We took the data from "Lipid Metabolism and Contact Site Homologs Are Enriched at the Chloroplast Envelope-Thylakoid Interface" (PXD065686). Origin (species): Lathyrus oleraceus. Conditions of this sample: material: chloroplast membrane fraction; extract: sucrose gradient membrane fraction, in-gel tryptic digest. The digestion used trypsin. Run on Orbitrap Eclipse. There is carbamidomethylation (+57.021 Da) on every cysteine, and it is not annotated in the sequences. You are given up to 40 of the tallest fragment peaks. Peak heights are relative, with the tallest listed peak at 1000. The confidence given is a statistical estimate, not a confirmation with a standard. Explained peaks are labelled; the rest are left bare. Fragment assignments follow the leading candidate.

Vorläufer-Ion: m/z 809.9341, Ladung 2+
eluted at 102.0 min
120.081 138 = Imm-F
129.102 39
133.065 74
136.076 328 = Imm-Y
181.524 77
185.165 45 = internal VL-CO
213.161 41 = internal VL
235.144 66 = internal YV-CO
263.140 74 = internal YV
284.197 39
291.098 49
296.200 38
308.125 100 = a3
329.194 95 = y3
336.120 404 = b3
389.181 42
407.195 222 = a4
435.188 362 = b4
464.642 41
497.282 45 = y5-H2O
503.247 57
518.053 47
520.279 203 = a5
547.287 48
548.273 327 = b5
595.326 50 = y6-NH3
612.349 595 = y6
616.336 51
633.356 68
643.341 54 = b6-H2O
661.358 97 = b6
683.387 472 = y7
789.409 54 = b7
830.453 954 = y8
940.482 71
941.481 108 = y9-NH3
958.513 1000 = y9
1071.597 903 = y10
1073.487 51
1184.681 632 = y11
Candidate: DGYVLLQFAPSVGPR
Match confidence: 0.99
Alternatives: none found
Modifications: none | Formula: C75H115N19O21 | Mass error: +1.3 ppm | Intensity explained: 90% | Backbone bonds with an ion: 8 of 14